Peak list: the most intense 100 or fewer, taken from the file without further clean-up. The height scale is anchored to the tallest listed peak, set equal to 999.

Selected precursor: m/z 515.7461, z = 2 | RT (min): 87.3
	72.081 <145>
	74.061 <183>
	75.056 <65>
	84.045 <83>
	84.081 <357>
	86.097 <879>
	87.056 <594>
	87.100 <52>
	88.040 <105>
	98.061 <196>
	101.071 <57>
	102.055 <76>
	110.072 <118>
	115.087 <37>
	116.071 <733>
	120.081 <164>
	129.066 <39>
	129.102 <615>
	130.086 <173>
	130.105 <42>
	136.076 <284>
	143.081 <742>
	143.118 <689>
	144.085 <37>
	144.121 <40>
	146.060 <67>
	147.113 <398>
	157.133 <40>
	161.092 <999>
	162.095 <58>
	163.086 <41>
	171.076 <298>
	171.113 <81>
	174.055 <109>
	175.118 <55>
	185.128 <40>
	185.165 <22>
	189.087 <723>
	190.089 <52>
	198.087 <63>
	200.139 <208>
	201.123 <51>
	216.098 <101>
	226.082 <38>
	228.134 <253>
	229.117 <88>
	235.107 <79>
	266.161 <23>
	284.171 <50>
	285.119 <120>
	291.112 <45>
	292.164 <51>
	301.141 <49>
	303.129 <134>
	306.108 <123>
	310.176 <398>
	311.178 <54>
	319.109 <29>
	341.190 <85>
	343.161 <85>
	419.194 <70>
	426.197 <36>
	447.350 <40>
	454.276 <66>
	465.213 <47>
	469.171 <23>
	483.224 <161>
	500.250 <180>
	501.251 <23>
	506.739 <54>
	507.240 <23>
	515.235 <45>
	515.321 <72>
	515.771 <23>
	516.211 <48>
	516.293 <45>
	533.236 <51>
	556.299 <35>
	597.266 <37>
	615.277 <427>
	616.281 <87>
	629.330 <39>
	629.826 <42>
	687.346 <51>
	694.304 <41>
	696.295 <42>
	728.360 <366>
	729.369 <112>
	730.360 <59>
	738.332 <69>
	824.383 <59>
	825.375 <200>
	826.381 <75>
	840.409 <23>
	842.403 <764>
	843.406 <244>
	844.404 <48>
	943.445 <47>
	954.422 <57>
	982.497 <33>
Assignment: STNLDW[Trp->Kynurenin]YK
Match probability: 0.90
Theoretical neutral mass: 1029.4767 Da
Precursor error: +0.9 ppm
Intensity explained: 68%
Bond coverage: 7 of 7
Fragment assignments: 147.11 is y1, 310.18 is y2, 500.25 is y3, 615.28 is y4, 728.36 is y5, 842.40 is y6, 943.45 is y7, 189.09 is b2, 303.13 is b3, 129.10 is y1-18, 130.09 is y1-17, 292.16 is y2-18, 483.22 is y3-17, 597.27 is y4-18, 825.38 is y6-17, 171.08 is b2-18, 285.12 is b3-18, 161.09 is a2, 506.74 is precursor-18^2, 198.09 is int(TN-18), 200.14 is int(NL-28), 201.12 is int(LD-28), 216.10 is int(TN), 228.13 is int(NL), 229.12 is int(LD), 306.11 is int(DW[Trp->Kynurenin]), 343.16 is int(NLD), 419.19 is int(LDW[Trp->Kynurenin]), 469.17 is int(DW[Trp->Kynurenin]Y), 533.24 is int(NLDW[Trp->Kynurenin]), 74.06 is Imm-T, 84.08 is Imm-K-17, 86.10 is Imm-L/I, 87.06 is Imm-N, 88.04 is Imm-D, 136.08 is Imm-Y, 87.10 is Imm-L/I iso1, 130.11 is y1-18 iso1, 162.10 is a2 iso1, 190.09 is b2 iso1, 311.18 is y2 iso1, 501.25 is y3 iso1, 507.24 is precursor-18^2 iso1, 616.28 is y4 iso1, 729.37 is y5 iso1, 826.38 is y6-17 iso1, 843.41 is y6 iso1, 844.40 is y6 iso2

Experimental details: The sample was prepared from Arabidopsis thaliana. Experimental condition: material: seedling nuclei; time: 10 days old; genotype: DEK3 T313A-GFP (phospho-null); treatment: GFP immunoprecipitation; extract: anti-GFP pull-down of cross-linked nuclear extract. Enzyme: trypsin. These are HCD spectra acquired on Q Exactive.